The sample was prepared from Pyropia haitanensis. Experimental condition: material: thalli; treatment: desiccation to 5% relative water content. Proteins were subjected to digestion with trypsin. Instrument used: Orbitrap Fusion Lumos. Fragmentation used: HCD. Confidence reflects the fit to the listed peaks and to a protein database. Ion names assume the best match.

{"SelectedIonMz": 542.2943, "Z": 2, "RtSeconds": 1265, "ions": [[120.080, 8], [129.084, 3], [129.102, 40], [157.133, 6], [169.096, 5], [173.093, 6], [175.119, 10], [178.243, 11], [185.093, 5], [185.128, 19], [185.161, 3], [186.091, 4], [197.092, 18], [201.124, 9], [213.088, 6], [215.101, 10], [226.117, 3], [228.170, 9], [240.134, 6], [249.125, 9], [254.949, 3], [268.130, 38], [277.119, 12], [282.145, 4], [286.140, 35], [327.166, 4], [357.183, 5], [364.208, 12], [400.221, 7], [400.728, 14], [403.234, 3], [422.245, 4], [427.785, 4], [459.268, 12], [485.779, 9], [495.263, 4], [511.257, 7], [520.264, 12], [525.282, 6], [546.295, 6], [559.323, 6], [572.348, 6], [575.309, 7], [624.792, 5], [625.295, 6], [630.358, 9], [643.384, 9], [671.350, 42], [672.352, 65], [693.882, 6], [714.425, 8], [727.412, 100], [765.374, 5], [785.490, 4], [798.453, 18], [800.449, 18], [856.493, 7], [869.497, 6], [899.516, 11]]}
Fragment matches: y1 175.12, b2-H2O 197.09, b2 215.10, internal-PAG 226.12, internal-AAP 240.13, b3-H2O 268.13, b3 286.14, b4 357.18, y7++ 364.21, y3 403.23, y10++ 485.78, y5 559.32, y6 630.36, y7 727.41, y8 798.45, y9 869.50
Matches:
1. [Acetyl]-ATAAPAGVVER [99%]
Mods: acetylation on the N-terminus | Calculated mass: 1082.5720 Da | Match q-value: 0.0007 | From protein: Uncharacterized protein (I4F81_012683, A0ACC3CJT7) | Position in protein: 2-12 | Measured neutral mass: 1082.574 Da